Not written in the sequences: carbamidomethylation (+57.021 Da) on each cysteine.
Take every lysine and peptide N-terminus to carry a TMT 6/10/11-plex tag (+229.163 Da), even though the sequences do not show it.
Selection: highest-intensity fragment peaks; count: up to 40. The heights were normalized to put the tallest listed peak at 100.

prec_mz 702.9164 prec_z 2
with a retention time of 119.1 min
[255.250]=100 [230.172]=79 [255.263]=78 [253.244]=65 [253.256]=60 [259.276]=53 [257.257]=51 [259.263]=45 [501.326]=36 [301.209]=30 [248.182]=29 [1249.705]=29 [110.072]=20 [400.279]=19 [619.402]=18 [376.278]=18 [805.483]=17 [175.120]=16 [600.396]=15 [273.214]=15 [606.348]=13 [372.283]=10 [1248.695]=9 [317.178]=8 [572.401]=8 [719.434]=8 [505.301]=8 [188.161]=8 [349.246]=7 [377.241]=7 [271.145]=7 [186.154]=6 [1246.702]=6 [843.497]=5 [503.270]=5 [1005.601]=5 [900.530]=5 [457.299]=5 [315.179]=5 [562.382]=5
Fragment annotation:
175.120 → y1
900.530 → y8
377.241 → b1
505.301 → b2
606.348 → b3
719.434 → b4
349.246 → a1
230.172 → whole tag
Top hit: FQTIQNLGVR
Est. probability: 0.90
Runners-up: n/a
Modified residues: only the fixed ones
Elemental formula: C60[13C]4H106N17[15N]O17
Error: +6.7 ppm
Intensity explained: 15%
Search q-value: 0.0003
Protein: Di-N-acetylchitobiase (MGAL_10B002539, A0A8B6ED40)
Neutral mass: 1403.818 Da
Looks chimeric with: AVTVWGSVK/2 at m/z 702.94, with y1 376.278, b2 400.279, b3 501.326, y3 562.382, b4 600.396, y4 619.402, y5 805.483, b6 843.497, y7 1005.601

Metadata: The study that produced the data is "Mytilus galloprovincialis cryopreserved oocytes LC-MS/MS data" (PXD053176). The sample derives from Mytilus galloprovincialis. The sample: material: oocytes; multiplexed conditions: seawater control, DMSO 1.5 M, ethylene glycol 1.5 M, each cryoprotectant with flash freezing or monitored slow freezing; fraction: 8. Protein cleavage by trypsin. These spectra were measured on LTQ Orbitrap Elite.